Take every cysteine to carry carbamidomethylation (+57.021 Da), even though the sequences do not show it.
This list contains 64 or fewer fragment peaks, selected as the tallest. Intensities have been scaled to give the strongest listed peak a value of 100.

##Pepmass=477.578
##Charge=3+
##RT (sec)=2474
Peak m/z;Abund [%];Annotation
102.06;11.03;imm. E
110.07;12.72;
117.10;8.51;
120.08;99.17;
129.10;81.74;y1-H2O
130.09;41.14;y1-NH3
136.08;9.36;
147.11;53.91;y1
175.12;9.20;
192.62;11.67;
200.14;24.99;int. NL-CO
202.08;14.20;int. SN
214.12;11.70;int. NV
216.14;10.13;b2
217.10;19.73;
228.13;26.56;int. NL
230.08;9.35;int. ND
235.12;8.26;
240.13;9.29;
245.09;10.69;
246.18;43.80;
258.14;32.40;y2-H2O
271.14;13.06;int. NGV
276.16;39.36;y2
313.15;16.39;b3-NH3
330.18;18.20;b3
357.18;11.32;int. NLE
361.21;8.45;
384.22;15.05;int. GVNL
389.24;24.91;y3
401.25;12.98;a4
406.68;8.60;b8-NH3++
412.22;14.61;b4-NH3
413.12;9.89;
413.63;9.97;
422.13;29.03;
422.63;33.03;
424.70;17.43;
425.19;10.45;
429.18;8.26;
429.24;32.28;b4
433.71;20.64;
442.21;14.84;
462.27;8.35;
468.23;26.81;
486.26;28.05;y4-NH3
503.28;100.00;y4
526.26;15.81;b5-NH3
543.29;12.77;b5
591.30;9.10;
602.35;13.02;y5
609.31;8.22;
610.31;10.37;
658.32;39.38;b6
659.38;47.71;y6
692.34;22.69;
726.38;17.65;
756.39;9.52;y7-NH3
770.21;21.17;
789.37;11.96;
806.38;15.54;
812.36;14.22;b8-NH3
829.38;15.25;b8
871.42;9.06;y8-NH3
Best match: KSNVNDNGVNLEK
Reliability: 0.99
Next best: -
Calculated monoisotopic mass: 1429.7161 Da
Explained intensity: 60%
Backbone bonds with an ion: 11 of 12
Protein match: Altered inheritance of mitochondria protein 24, mitochondrial (AIM24, P47127)
Location: 343-355
Organism: Saccharomyces cerevisiae
Precursor neutral mass: 1429.712 Da
Order not fixed by the main ion series: K1-S2

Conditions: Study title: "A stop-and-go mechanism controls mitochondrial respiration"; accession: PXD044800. Material from Saccharomyces cerevisiae was analysed. Mitochondria solubilised in digitonin for blue-native PAGE slices, or in Laemmli buffer for SDS-PAGE sections; in-gel tryptic digestion; nano-LC C18 reversed phase; Orbitrap Exploris 480, positive mode, data-dependent HCD MS/MS, label-free. Digestion of the proteins employed trypsin. The data come from Orbitrap Exploris 480.